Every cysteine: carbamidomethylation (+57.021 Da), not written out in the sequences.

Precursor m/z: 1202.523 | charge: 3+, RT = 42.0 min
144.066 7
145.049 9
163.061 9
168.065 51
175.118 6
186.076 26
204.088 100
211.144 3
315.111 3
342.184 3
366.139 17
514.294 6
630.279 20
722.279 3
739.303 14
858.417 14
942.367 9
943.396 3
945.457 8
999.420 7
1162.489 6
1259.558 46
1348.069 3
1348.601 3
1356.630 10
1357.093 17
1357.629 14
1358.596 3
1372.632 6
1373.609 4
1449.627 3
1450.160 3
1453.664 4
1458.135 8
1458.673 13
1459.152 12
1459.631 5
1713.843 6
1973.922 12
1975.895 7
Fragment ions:
  175.118 y1
  514.294 y4
  858.417 y7
  945.457 y8
  1162.489 y10
  1259.558 y11
  630.279 y11++
  1372.632 y12
  1713.843 y15
  1973.922 y17
  739.303 b6
  999.420 b8
  1453.664 b12
  722.279 b6-NH3
  144.066 HexNAc fragment
  168.065 HexNAc-2H2O
  186.076 HexNAc-H2O
  204.088 HexNAc
  366.139 HexHexNAc
  1356.630 Y0++
  1458.135 Y1++
  211.144 int. PL
  315.111 int. PGC
  342.184 int. PLM
What it could be:
1. N(+892.32)ETQHEPYPLMLPGCSPSCPLER isolated at M+1, probability 0.90
Mods: an N-glycan of composition HexNAc2Hex3 on N1
Elemental formula: C149H234N34O63S3
Calculated monoisotopic mass: 3603.5314 Da
Cleavages seen: 9 of 22
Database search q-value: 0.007
Species: Homo sapiens
Order not fixed by the main ion series: N1-E6, P7-Y8, P9-M11, G14-C15, P17-C19, P20-E22

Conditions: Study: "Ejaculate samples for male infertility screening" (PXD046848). This one is from Homo sapiens. The study compares the proteome of whole ejaculate with the proteomes of seminal plasma and spermatozoa separated from the same ejaculate. The aim is to judge whether ejaculate can serve as a simple specimen for protein markers of male fertility. Semen came from three healthy normozoospermic fertile donors; each fraction was measured by label-free shotgun proteomics with technical replicate injections. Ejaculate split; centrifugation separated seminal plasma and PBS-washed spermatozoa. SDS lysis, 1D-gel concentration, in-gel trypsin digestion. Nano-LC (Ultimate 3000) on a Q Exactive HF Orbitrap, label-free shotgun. Experimental condition: material: whole ejaculate; clinical group: healthy normozoospermic fertile. Digestion enzyme: trypsin. Instrument: Q Exactive HF.